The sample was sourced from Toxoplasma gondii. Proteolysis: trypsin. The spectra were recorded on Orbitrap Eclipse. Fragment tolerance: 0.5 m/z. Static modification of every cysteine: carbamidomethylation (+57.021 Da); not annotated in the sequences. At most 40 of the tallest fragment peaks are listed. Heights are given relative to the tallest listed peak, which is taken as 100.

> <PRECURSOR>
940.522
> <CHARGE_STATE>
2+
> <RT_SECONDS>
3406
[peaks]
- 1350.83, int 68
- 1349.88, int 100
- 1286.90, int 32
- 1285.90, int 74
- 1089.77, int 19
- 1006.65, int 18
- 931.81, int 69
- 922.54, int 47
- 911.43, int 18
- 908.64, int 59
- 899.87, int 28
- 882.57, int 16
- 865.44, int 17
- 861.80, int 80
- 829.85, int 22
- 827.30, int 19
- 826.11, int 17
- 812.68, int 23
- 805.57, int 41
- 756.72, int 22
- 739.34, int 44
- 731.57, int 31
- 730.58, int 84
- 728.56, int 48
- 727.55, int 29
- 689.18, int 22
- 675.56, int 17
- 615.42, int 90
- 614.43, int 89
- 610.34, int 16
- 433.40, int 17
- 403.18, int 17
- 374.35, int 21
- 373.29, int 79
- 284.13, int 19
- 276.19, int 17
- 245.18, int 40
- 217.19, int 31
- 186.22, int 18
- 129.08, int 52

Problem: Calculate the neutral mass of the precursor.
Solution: First m/z − 1.00728, then × 2: 1879.029 Da.

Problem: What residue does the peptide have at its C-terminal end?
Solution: Lysine [K].

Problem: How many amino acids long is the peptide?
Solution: Peptide length = 17 residues.

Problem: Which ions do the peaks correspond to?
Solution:
129.08 y1-H2O
403.18 b4
433.40 y4
610.34 b6-H2O
675.56 y12(2+)
727.55 b7
730.58 y7
731.57 y7 M+1
739.34 y13(2+)
861.80 y15(2+)
931.81 prec-H2O(2+)
1006.65 y9
1349.88 y12
1350.83 y12 M+1

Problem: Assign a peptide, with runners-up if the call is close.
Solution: GTPFKPVM(ox)YIPSITGKK - very strong

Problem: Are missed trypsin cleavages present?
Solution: Count: 1. Location: after K16.

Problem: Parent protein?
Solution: Zinc finger CDGSH-type domain-containing protein (TGME49_254030, A0A125YQF2), residues 51 to 67.

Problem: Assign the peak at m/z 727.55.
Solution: m/z 727.55 corresponds to b7, i.e. the first 7 residues (GTPFKPV), charge 1+.